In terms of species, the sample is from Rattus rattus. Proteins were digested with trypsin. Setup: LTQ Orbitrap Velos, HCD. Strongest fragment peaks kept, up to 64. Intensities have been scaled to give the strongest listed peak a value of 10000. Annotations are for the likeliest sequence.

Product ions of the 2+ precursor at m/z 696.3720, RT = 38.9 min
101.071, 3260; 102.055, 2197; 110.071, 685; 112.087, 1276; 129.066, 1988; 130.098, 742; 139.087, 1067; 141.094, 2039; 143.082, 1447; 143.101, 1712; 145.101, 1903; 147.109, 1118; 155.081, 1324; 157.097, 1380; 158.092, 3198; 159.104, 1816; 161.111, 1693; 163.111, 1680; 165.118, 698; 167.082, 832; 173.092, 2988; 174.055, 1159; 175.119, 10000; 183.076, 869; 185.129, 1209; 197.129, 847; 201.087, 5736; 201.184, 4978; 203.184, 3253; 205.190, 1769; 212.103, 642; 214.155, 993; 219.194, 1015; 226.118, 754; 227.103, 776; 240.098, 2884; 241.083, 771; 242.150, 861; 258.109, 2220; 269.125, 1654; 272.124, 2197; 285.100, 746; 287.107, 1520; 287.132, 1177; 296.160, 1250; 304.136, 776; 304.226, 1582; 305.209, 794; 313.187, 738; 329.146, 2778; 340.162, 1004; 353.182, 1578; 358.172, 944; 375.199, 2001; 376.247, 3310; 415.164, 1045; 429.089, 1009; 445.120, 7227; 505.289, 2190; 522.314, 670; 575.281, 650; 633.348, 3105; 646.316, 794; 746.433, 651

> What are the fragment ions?
- 101.07: immonium Q
- 102.06: immonium E
- 112.09: immonium R-NH3
- 158.09: y1-NH3
- 175.12: y1
- 272.12: internal-AAE
- 287.13: y2-NH3
- 305.21: intact tag
- 313.19: internal-QLA
- 358.17: y3-NH3
- 375.20: y3
- 376.25: b1
- 505.29: b2
- 575.28: y5
- 633.35: b3
- 646.32: y6
- 746.43: b4

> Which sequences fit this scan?
  (itraq8)-AEQLAAEAER (prob. 99%)

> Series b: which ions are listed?
b1, b2, b3 and b4.